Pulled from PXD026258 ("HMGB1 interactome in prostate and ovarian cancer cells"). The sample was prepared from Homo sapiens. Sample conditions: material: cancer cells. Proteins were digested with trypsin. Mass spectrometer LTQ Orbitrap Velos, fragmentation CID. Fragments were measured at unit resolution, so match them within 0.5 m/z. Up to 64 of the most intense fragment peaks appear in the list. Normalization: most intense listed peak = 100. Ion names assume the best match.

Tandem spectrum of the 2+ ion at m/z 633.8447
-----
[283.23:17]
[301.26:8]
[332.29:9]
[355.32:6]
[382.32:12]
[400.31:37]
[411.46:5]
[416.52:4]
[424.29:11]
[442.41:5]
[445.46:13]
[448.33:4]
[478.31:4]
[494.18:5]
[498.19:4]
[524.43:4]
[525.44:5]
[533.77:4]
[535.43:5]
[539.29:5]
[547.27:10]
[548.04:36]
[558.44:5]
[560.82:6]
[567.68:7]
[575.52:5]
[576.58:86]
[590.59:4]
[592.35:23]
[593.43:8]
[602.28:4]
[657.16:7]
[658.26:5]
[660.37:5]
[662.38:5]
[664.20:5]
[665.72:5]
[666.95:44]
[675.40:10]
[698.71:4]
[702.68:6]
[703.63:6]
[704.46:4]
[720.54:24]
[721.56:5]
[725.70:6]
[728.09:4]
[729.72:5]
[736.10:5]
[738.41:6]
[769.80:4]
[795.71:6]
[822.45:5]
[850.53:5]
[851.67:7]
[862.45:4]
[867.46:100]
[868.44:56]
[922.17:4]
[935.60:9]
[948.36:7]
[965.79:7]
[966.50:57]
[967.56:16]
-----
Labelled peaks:
867.46,y(7)
576.58,y(10)^2
966.50,y(8)
868.44,y(7) isotope
400.31,b(4)
548.04,y(9)^2
720.54,y(6)
592.35,y(5)
283.23,b(3)-18
967.56,y(8) isotope
445.46,y(4)
382.32,b(4)-18
547.27,b(5)
675.40,b(6)
935.60,b(8)
332.29,y(3)
593.43,y(5) isotope
301.26,b(3)
721.56,y(6) isotope
850.53,y(7)-17
822.45,b(7)
Top candidate: DGKVFQFLNAK - 99%
Modifications: none; Calculated mass: 1265.6768 Da; Precursor mass error: -1.6 ppm; Residues the ladder does not order: N9-K11